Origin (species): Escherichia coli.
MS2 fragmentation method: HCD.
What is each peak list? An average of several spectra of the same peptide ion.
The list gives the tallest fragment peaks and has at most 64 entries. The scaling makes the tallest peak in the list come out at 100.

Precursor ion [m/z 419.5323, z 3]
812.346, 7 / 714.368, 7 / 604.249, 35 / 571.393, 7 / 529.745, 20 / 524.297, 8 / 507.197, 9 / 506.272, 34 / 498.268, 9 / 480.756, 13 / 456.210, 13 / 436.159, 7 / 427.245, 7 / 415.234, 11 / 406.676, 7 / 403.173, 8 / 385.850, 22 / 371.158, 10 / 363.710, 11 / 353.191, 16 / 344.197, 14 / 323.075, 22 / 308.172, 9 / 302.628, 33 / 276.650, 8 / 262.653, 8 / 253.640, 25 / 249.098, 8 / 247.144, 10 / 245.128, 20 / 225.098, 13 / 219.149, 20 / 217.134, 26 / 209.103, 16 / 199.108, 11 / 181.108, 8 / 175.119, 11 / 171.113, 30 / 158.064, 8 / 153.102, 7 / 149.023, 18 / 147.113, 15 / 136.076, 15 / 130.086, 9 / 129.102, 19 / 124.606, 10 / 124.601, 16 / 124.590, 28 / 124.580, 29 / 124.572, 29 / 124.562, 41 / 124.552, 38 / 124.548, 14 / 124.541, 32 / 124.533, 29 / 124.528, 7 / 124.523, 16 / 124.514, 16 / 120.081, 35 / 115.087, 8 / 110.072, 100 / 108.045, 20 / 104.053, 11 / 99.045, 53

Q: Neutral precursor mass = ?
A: 1255.575 Da. Working: subtract the proton mass 1.00728 from the m/z, then multiply by 3.

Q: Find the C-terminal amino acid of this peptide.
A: Serine (S)

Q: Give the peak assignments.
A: y2 +HS(ph) (323.075); y3 +L (436.159); y4 +A (507.197); y5 +P (604.249); y5²⁺ (302.628); y6²⁺ +H (371.158); y7 +A (812.346); y7²⁺ (406.676); y8²⁺ +V (456.210); y9²⁺ +F (529.745); y10³⁺ +P (385.850); b2 +TP (199.108); y2-H3PO4 (225.098); y5-H3PO4 (506.272); y5-H3PO4²⁺ (253.640); y7-H3PO4 (714.368); y9-H3PO4²⁺ (480.756); b5-H2O (498.268); a2 (171.113); internal VAH (308.172); internal PFV (344.197); internal PFVA (415.234); immonium H (110.072); immonium F (120.081)

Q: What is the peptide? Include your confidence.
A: TPFVAHPALHS(ph)
Assignment confidence: 99%